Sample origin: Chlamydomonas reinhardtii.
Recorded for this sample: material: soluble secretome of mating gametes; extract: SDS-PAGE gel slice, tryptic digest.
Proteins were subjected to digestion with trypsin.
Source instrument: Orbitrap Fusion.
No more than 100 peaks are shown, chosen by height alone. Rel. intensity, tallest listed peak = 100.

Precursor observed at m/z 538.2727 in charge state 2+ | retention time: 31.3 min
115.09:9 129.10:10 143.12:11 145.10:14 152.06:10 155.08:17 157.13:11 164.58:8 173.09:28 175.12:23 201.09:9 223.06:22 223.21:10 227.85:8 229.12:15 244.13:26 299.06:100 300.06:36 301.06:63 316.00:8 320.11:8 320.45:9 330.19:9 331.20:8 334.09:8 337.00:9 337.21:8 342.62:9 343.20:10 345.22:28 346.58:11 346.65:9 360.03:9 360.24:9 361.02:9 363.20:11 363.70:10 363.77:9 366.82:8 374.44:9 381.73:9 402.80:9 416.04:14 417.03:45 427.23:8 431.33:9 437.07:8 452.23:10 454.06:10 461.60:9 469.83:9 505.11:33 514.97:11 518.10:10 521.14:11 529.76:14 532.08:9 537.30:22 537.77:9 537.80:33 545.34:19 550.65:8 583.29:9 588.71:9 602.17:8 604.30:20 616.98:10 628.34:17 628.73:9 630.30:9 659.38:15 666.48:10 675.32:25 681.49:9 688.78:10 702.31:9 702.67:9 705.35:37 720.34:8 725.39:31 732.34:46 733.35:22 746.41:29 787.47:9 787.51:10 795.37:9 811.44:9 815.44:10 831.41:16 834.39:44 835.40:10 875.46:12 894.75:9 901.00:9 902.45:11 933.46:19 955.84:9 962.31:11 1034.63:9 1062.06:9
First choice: EAESNSLAVR [high, 90%]
PTMs: none
Formula: C43H74N14O18
Precursor mass error: +0.3 ppm
Cleavages seen: 6 of 9
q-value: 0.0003
Protein: threonine--tRNA ligase (CHLRE_10g421600v5, A0A2K3D985)
Position in protein: 585-594
Measured neutral mass: 1074.531 Da
Labelled peaks: 173.09 -> a2, 175.12 -> y1, 201.09 -> b2, 345.22 -> y3, 529.76 -> parent-NH3 2+, 545.34 -> y5, 659.38 -> y6, 746.41 -> y7, 875.46 -> y8